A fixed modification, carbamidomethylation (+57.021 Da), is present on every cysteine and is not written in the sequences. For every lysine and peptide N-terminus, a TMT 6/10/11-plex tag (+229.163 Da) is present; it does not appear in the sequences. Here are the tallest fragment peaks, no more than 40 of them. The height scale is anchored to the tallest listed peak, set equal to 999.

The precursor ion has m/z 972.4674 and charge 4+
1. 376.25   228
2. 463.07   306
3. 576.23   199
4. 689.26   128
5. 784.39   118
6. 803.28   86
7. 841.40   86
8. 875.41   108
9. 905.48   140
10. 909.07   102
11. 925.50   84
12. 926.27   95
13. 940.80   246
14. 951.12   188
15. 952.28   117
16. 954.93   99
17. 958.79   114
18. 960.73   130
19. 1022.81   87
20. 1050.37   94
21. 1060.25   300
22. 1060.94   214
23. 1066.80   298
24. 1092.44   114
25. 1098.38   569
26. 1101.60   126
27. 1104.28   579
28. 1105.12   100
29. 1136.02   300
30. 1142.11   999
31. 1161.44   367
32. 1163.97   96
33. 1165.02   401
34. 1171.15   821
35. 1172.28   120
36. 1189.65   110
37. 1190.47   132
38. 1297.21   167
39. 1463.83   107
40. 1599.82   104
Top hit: ECENCDCLQGFQLTHSLGGGTGSGMGTLLISK selected as M+1
Chance of being right: 30%
Runners-up: ECEN[Deamidated]CDCLQGFQLTHSLGGGTGSGMGTLLISK (20%); ECENCDCLQ[Deamidated]GFQLTHSLGGGTGSGMGTLLISK (15%); ECENCDCLQGFQ[Deamidated]LTHSLGGGTGSGMGTLLISK (15%)
Marked peaks (first sequence):
1. 376.25   228 y(1)
2. 463.07   306 y(2)
3. 576.23   199 y(3)
4. 689.26   128 y(4)
5. 784.39   118 y(5)-H2O
6. 803.28   86 unassigned
7. 841.40   86 unassigned
8. 875.41   108 unassigned
9. 905.48   140 unassigned
10. 909.07   102 unassigned
11. 925.50   84 unassigned
12. 926.27   95 unassigned
13. 940.80   246 unassigned
14. 951.12   188 unassigned
15. 952.28   117 unassigned
16. 954.93   99 unassigned
17. 958.79   114 unassigned
18. 960.73   130 y(7)
19. 1022.81   87 unassigned
20. 1050.37   94 unassigned
21. 1060.25   300 unassigned
22. 1060.94   214 unassigned
23. 1066.80   298 unassigned
24. 1092.44   114 unassigned
25. 1098.38   569 unassigned
26. 1101.60   126 unassigned
27. 1104.28   579 unassigned
28. 1105.12   100 unassigned
29. 1136.02   300 unassigned
30. 1142.11   999 unassigned
31. 1161.44   367 b(17)^2
32. 1163.97   96 unassigned
33. 1165.02   401 unassigned
34. 1171.15   821 unassigned
35. 1172.28   120 unassigned
36. 1189.65   110 unassigned
37. 1190.47   132 b(18)^2
38. 1297.21   167 unassigned
39. 1463.83   107 b(25)^2
40. 1599.82   104 unassigned

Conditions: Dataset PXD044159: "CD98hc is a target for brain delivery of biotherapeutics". Species sampled: Homo sapiens. Cleavage enzyme: trypsin. Instrument and fragmentation method: Orbitrap Fusion, CID. MS2 resolution: low (0.5 m/z tolerance).